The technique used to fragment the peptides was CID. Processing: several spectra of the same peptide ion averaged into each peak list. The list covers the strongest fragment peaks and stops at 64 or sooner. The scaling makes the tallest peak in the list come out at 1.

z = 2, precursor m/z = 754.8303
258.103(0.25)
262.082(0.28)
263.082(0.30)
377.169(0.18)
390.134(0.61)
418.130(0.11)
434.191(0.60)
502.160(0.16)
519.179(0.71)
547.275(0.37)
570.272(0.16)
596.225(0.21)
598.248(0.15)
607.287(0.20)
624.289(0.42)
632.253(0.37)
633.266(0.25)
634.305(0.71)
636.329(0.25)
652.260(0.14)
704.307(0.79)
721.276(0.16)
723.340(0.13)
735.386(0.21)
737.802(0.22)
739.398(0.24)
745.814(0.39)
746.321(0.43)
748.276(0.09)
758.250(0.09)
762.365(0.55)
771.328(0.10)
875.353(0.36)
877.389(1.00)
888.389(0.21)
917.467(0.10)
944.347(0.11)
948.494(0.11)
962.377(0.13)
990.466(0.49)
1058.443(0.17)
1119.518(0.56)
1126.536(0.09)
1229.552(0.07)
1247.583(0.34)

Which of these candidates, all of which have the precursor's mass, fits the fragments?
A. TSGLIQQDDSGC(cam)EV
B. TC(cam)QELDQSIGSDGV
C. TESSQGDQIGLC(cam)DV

Final answer: B, TC(cam)QELDQSIGSDGV.

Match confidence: high
Ion assignments: 377.169 y4, 434.191 y5, 547.275 y6, 634.305 y7, 762.365 y8, 877.389 y9, 990.466 y10, 1119.518 y11, 1247.583 y12, 262.082 b2, 390.134 b3, 519.179 b4, 632.253 b5, 875.353 b7, 962.377 b8, 1229.552 y12-H2O, 502.160 b4-NH3, 944.347 b8-H2O, 1058.443 b9-NH3, 745.814 precursor-H2O++, 746.321 precursor-NH3++, 258.103 int(QE), 633.266 b5 M+1